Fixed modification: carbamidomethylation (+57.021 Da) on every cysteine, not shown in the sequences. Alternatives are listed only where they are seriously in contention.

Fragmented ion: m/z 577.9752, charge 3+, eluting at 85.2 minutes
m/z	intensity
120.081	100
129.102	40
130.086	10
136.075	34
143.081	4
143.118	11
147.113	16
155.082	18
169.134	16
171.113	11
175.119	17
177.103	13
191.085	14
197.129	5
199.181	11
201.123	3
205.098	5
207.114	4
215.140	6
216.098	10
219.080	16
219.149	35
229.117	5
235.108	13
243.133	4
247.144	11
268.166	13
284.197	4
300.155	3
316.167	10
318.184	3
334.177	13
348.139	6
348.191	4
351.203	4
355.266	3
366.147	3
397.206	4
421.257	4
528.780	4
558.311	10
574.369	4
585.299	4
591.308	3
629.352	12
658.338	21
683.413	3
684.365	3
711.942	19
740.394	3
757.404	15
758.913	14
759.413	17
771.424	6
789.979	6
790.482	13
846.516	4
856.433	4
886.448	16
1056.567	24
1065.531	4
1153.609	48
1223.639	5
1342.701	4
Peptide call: VFSMIPGLEQAHFVR at M+1 [0.90]
Mods: none; Elemental formula: C80H123N21O20S; Theoretical neutral mass: 1729.8974 Da; Residues the ladder does not order: V1-F2, M4-I5, G7-L8, F13-V14
Explained peaks:
120.081	100	immonium F
129.102	40	none
130.086	10	none
136.075	34	none
143.081	4	none
143.118	11	GL-CO internal
147.113	16	none
155.082	18	PG internal
169.134	16	none
171.113	11	GL internal
175.119	17	y(1)
177.103	13	none
191.085	14	SM-CO internal
197.129	5	none
199.181	11	none
201.123	3	none
205.098	5	none
207.114	4	FS-CO internal
215.140	6	LE-CO internal
216.098	10	none
219.080	16	SM internal
219.149	35	a(2)
229.117	5	none
235.108	13	FS internal
243.133	4	LE internal
247.144	11	b(2)
268.166	13	IPG internal
284.197	4	none
300.155	3	GLE internal
316.167	10	b(3)-H2O
318.184	3	none
334.177	13	b(3)
348.139	6	FSM-H2O internal
348.191	4	none
351.203	4	none
355.266	3	none
366.147	3	FSM internal
397.206	4	PGLE internal
421.257	4	y(3)
528.780	4	y(9)++
558.311	10	y(4)
574.369	4	none
585.299	4	none
591.308	3	none
629.352	12	y(5)
658.338	21	none
683.413	3	none
684.365	3	none
711.942	19	none
740.394	3	y(6)-NH3
757.404	15	y(6)
758.913	14	none
759.413	17	none
771.424	6	none
789.979	6	none
790.482	13	none
846.516	4	none
856.433	4	none
886.448	16	y(7)
1056.567	24	y(9)
1065.531	4	none
1153.609	48	y(10)
1223.639	5	none
1342.701	4	none

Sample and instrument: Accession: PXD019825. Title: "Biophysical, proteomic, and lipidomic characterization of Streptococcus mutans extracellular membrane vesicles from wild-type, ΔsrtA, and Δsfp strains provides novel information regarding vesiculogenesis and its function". Biological source: Streptococcus mutans serotype C. Sample details: material: cytoplasmic membrane; medium: Terleckyj defined medium; genotype: srtA deletion. Cleavage enzyme: trypsin. The instrument used was Q Exactive HF.